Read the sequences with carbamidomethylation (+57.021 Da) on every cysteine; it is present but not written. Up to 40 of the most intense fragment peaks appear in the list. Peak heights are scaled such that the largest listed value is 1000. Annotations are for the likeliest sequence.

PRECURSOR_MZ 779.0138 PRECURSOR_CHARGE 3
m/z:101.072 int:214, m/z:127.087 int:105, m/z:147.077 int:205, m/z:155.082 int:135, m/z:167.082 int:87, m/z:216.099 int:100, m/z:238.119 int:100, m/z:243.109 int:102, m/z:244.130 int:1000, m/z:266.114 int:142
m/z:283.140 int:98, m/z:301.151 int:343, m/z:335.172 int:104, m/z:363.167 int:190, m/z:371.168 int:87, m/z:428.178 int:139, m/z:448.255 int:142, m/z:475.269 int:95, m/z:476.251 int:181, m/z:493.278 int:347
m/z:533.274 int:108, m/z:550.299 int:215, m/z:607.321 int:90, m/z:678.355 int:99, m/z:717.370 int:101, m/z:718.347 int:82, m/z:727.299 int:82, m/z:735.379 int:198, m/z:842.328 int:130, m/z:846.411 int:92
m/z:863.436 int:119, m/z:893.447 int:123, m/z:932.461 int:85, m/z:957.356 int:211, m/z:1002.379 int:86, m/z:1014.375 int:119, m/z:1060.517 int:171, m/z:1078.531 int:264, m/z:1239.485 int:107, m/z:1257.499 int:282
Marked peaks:
147.077	y1
244.130	y2
301.151	y3
1002.379	y10
1257.499	y13
283.140	b3
493.278	b5
550.299	b6
607.321	b7
735.379	b8
863.436	b9
1078.531	b11
1239.485	y13-H2O
266.114	b3-NH3
363.167	b4-NH3
475.269	b5-H2O
476.251	b5-NH3
533.274	b6-NH3
717.370	b8-H2O
718.347	b8-NH3
846.411	b9-NH3
932.461	b10-H2O
1060.517	b11-H2O
101.072	a1
127.087	internal GP-CO
155.082	internal GP
216.099	internal QS
243.109	internal NQ
371.168	internal GGQQ
428.178	internal PSAGD
Peptide: QGPPLGGQQSQPSAGDGNQDDGPQ
Estimated confidence: 90%
Chemical formula: C93H143N31O40 | Monoisotopic mass: 2334.0109 Da | Intensity explained: 82% | Backbone bonds with an ion: 11 of 23 | Observed mass: 2334.020 Da

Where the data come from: The material is from Homo sapiens. How were the ions fragmented? By HCD.